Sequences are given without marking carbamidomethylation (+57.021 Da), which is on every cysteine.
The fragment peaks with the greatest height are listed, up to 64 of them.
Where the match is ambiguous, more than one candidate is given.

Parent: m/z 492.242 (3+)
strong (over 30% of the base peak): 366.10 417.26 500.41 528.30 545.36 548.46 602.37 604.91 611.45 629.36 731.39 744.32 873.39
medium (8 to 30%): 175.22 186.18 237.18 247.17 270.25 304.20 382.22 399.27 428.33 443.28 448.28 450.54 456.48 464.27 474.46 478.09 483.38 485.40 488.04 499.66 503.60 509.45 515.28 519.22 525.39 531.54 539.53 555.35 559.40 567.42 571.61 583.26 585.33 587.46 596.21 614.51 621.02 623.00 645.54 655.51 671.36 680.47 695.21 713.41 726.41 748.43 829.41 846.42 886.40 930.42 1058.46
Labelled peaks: y1 = 175.22, y2 = 304.20, y3 = 417.26, y4 = 545.36, y5 = 602.37, y6 = 731.39, y6^2+ = 366.10, y7 = 846.42, y8^2+ = 474.46, b2 = 270.25, b3 = 399.27, b4 = 528.30, b5 = 629.36, b6 = 744.32, b7 = 873.39, b8 = 930.42, b9 = 1058.46, y5-NH3 = 585.33, y6-H2O = 713.41, y7-NH3 = 829.41, b3-NH3 = 382.22, b6-H2O = 726.41, b7-H2O^2+ = 428.33
First choice: RLEETDEGQLER
Assignment confidence: 99%
Modified residues: none
Chemical formula: C59H99N19O25
Calculated mass: 1473.7059 Da
Cleavages seen: 10 of 11
Organism: Pogona vitticeps
Neutral mass: 1473.704 Da

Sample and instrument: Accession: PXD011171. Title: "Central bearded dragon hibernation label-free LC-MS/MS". In terms of species, the sample is from Pogona vitticeps. Peptides were produced with trypsin as the protease. MS/MS acquired on Orbitrap Fusion Lumos. Fragment m/z values are accurate only to about 0.5.